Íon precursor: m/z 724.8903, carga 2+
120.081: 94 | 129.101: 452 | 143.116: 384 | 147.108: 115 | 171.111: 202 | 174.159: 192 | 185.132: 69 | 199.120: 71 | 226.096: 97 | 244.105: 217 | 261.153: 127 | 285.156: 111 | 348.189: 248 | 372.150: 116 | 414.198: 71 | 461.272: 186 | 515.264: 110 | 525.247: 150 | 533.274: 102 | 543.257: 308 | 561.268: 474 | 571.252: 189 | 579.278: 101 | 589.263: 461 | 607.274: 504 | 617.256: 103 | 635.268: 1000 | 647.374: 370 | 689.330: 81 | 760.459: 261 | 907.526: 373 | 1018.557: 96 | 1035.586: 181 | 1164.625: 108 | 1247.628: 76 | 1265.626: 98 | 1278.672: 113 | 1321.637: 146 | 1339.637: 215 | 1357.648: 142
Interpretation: AVNEQFISVISNK (99%)
Mods: none
Theoretical neutral mass: 1447.7671 Da
Share of listed intensity explained: 42%
Backbone bonds with an ion: 9 of 12
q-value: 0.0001
Neutral mass: 1447.766 Da
Annotation: 120.081 Imm-F, 129.101 y1-H2O, 143.116 a2, 171.111 b2, 261.153 y2, 285.156 b3, 348.189 y3, 372.150 int NEQ, 414.198 b4, 461.272 y4, 647.374 y6, 689.330 b6, 760.459 y7, 907.526 y8, 1018.557 y9-NH3, 1035.586 y9, 1164.625 y10, 1278.672 y11

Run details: The protease here was trypsin.